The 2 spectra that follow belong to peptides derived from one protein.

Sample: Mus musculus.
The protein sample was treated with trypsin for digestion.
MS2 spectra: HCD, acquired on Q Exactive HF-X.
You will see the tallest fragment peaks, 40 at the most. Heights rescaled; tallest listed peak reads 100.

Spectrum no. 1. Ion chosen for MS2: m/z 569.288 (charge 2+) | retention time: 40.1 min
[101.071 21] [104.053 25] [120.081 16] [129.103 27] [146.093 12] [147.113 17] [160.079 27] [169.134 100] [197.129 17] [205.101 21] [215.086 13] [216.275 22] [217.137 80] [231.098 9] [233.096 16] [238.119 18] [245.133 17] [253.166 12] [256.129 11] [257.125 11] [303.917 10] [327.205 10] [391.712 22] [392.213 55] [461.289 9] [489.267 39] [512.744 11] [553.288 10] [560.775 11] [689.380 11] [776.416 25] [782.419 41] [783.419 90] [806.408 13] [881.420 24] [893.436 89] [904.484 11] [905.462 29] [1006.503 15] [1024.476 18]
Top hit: LMSSEEWKK
Posterior probability: 0.90
Interpreted peaks:
[101.071 21][?] [104.053 25][M immonium] [120.081 16][?] [129.103 27][y1-H2O] [146.093 12][?] [147.113 17][y1] [160.079 27][?] [169.134 100][?] [197.129 17][?] [205.101 21][?] [215.086 13][?] [216.275 22][?] [217.137 80][a2] [231.098 9][?] [233.096 16][?] [238.119 18][?] [245.133 17][b2] [253.166 12][?] [256.129 11][?] [257.125 11][?] [303.917 10][?] [327.205 10][?] [391.712 22][?] [392.213 55][?] [461.289 9][y3] [489.267 39][?] [512.744 11][y8(2+)] [553.288 10][?] [560.775 11][parent-NH3(2+)] [689.380 11][?] [776.416 25][?] [782.419 41][?] [783.419 90][?] [806.408 13][y6] [881.420 24][?] [893.436 89][y7] [904.484 11][?] [905.462 29][?] [1006.503 15][?] [1024.476 18][y8]
Another precursor seems to contribute: MTESSLPSASK/2 at m/z 569.28, with b2 (233.096); y4 (392.213); y5 (489.267); y8 (776.416); y9 (905.462); y10 (1006.503)

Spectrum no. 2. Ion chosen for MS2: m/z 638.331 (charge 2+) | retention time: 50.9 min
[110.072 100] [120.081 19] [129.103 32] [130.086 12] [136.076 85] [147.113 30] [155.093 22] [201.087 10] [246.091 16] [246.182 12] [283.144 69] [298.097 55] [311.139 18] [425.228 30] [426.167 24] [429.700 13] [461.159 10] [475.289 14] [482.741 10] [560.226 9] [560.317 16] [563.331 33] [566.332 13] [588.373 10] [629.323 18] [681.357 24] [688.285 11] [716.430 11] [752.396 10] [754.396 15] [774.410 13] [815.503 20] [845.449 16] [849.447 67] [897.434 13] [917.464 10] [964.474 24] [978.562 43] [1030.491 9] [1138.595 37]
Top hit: HC[+57.0215]YVQLGATVK
Posterior probability: 0.99
Interpreted peaks:
[110.072 100][H immonium] [120.081 19][?] [129.103 32][y1-H2O] [130.086 12][y1-NH3] [136.076 85][Y immonium] [147.113 30][y1] [155.093 22][?] [201.087 10][?] [246.091 16][?] [246.182 12][y2] [283.144 69][?] [298.097 55][b2] [311.139 18][?] [425.228 30][?] [426.167 24][?] [429.700 13][b7(2+)] [461.159 10][b3] [475.289 14][y5] [482.741 10][?] [560.226 9][b4] [560.317 16][?] [563.331 33][?] [566.332 13][?] [588.373 10][y6] [629.323 18][parent-H2O(2+)] [681.357 24][?] [688.285 11][b5] [716.430 11][y7] [752.396 10][?] [754.396 15][?] [774.410 13][?] [815.503 20][y8] [845.449 16][?] [849.447 67][?] [897.434 13][?] [917.464 10][?] [964.474 24][?] [978.562 43][y9] [1030.491 9][?] [1138.595 37][y10]

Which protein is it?
Unconventional myosin-VIIb (Myo7b, Q99MZ6).